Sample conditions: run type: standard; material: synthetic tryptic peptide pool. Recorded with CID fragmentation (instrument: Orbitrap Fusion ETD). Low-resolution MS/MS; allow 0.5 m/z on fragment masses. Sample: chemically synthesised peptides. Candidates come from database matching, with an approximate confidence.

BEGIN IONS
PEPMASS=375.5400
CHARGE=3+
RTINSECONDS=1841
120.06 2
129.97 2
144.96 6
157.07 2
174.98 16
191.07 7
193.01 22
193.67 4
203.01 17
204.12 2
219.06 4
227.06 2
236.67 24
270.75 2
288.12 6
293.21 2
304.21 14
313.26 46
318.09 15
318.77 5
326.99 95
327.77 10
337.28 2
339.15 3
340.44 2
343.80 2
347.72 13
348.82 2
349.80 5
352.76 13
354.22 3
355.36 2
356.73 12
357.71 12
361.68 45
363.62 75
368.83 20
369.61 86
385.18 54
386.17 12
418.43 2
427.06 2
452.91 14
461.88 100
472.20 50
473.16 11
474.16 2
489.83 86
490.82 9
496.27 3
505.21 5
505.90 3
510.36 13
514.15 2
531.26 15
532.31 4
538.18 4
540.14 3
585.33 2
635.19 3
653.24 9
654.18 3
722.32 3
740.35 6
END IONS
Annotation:
| m/z | ion |
|---|---|
| 288.12 | y2 |
| 385.18 | y3 |
| 193.01 | y3++ |
| 472.20 | y4 |
| 236.67 | y4++ |
| 585.33 | y5 |
| 293.21 | y5++ |
| 349.80 | y6++ |
| 418.43 | y7++ |
| 461.88 | y8++ |
| 505.21 | y9++ |
| 203.01 | b2 |
| 540.14 | b5 |
| 653.24 | b6 |
| 326.99 | b6++ |
| 740.35 | b7 |
| 452.91 | y8-H2O++ |
| 318.09 | b6-H2O++ |
| 722.32 | b7-H2O |
| 361.68 | b7-H2O++ |
| 174.98 | y1 or a2 |
| 369.61 | precursor-H2O+++ |
| 386.17 | y3 M+1 |
| 473.16 | y4 M+1 |
| 654.18 | b6 M+1 |
Best candidate: DSSHLLSPLR, probability 0.99
Modified residues: none
Formula: C48H81N15O16
Cleavages seen: 8 of 9
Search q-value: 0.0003
Measured neutral mass: 1123.598 Da
Order not fixed by the main ion series: L9-R10